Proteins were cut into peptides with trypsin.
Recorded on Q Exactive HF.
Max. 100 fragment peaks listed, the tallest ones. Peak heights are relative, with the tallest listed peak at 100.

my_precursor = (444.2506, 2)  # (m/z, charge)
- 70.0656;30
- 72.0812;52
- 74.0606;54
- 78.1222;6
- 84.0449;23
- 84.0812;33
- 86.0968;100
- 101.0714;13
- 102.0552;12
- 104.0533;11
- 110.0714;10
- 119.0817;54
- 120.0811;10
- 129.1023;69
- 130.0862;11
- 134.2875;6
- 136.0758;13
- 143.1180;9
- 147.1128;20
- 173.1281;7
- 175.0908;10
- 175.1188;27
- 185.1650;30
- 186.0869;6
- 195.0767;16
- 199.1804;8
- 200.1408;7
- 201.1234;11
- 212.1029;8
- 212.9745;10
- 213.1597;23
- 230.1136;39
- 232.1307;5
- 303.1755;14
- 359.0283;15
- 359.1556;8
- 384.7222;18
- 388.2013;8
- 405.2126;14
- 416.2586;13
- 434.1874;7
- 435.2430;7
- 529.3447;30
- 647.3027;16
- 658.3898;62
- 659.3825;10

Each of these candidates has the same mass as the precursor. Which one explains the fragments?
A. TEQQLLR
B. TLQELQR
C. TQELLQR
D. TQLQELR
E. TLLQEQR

Pick C, TQELLQR.

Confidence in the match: confident, 98%
Fragment assignments:
mz,ion
74.0606,a1
84.0449,imm. E-H2O
86.0968,imm. L/I
101.0714,imm. Q
102.0552,imm. E
175.1188,y1
212.1029,b2-H2O
230.1136,b2
303.1755,y2
359.1556,b3
384.7222,y6-H2O++
416.2586,y3
435.2430,precursor-H2O++
529.3447,y4
658.3898,y5